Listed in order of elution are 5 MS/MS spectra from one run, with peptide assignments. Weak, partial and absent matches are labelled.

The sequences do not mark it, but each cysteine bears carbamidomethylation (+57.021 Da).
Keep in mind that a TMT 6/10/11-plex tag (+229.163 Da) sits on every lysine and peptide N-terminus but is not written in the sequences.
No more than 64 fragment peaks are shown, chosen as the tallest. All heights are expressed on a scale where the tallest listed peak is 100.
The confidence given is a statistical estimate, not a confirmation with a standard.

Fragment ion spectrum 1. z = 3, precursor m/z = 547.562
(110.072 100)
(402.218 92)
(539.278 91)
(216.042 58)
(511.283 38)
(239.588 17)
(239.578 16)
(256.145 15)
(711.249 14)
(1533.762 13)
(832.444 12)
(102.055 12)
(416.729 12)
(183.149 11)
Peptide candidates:
  GDHPLT[Phospho]PGSHY[Phospho]A (leaning)
  GDHPLT[Phospho]PGS[Phospho]HYA (doubtful)
Too few site-determining ions to place the modification firmly.
Ion assignments under the best match: H immonium 110.072, Y(ph) immonium 216.042, b2 402.218, b6-H3PO4 2+ 416.729, a3 511.283, b3 539.278, y6 711.249, b6-H3PO4 832.444

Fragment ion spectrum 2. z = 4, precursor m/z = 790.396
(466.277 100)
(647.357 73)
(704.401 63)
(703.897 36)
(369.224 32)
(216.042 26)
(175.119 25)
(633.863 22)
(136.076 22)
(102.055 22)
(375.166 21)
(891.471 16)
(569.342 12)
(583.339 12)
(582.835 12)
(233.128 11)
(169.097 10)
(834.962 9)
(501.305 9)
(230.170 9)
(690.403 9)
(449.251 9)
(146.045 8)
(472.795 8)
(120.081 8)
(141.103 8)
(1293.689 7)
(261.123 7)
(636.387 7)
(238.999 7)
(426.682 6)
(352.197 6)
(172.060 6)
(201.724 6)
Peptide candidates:
  VKEEGYELPYNPATDDY[Phospho]AVPPPR (leaning)
  VKEEGYELPY[Phospho]NPATDDYAVPPPR (doubtful)
Too few site-determining ions to place the modification firmly.
Ion assignments under the best match: E immonium 102.055, Y immonium 136.076, int. PA-CO 141.103, int. PA 169.097, y1 175.119, Y(ph) immonium 216.042, tag ion 230.170, int. PY-CO 233.128, int. PY 261.123, y3-NH3 352.197, y3 369.224, int. PYN 375.166, y4-NH3 449.251, y4 466.277, b4 2+ 472.795, b5 2+ 501.305, b6 2+ 582.835, b6 2+ 13C 583.339, y6 636.387, b7 2+ 647.357, b8 2+ 703.897

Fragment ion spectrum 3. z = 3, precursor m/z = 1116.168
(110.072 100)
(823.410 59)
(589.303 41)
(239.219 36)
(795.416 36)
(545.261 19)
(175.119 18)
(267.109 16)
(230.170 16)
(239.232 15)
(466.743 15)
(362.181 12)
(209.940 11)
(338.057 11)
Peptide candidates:
  ETEPHHELPDSDGFLDSSEEIY[Phospho]YTAR (doubtful)
  ETEPHHELPDSDGFLDSSEEIYY[Phospho]TAR (doubtful)
Too few site-determining ions to place the modification firmly.
Ion assignments under the best match: H immonium 110.072, y1 175.119, tag ion 230.170, int. HE 267.109, b7 2+ 545.261, b3 589.303, a5 795.416, b5 823.410

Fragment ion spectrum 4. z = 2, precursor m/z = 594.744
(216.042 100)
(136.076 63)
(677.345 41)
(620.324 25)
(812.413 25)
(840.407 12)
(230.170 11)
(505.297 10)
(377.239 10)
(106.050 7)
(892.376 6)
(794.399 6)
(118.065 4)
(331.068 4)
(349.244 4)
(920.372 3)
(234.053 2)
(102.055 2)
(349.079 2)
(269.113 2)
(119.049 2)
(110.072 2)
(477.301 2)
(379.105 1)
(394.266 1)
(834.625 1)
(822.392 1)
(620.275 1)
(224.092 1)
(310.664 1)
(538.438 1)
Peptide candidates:
  FQDGYY[Phospho]S (confident)
Backbone bonds with an ion: 6 of 6; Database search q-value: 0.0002
Ion assignments: y1 106.050, Y immonium 136.076, Y(ph) immonium 216.042, tag ion 230.170, y2-H2O 331.068, y2 349.079, a1 349.244, b1 377.239, a2 477.301, b2 505.297, b3 620.324, b4 677.345, a5 812.413, b5-H2O 822.392, b5 840.407

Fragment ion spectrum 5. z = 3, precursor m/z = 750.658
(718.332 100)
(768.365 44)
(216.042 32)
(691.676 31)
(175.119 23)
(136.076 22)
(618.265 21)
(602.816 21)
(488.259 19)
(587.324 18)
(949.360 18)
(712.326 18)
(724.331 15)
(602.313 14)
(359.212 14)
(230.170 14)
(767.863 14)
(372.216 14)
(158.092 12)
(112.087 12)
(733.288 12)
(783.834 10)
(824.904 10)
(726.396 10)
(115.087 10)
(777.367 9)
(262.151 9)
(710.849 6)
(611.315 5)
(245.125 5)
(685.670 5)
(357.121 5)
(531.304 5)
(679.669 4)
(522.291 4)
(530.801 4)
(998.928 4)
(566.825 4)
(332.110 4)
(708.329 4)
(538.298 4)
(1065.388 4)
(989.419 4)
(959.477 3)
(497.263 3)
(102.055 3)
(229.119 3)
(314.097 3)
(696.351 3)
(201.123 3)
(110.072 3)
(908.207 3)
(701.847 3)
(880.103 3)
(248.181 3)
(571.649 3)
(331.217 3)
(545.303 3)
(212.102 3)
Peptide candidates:
  ELDRYS[Phospho]LDSEDLY[Phospho]SR (fairly confident)
Backbone bonds with an ion: 8 of 14
Ion assignments: E immonium 102.055, R-NH3 immonium 112.087, Y immonium 136.076, y1-NH3 158.092, y1 175.119, Y(ph) immonium 216.042, tag ion 230.170, y2-NH3 245.125, y2 262.151, int. DSE-H2O 314.097, a1 331.217, int. DSE 332.110, b1 359.212, b4 2+ 372.216, b6-H3PO4 2+ 488.259, b3 587.324, b8-H3PO4 2+ 602.313, b8-H3PO4 2+ 13C 602.816, y4 618.265, b4-NH3 726.396, y5 733.288, b11-H3PO4 2+ 767.863, y7 949.360

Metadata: Sample origin: Homo sapiens. The study examines tyrosine kinase signaling networks downstream of HER2 inhibition in HER2-positive breast cancer cells, using a HER2-targeting DARPin, to look for a common adaptive response program. Phosphotyrosine peptides were enriched and quantified label-free by LC-MS. Conditions of this sample: material: epithelial cells; health: HER2-positive breast cancer; extract: phosphotyrosine immunoprecipitation and IMAC phosphopeptide enrichment. The protein sample was treated with trypsin for digestion. Which instrument and fragmentation? Q Exactive and HCD.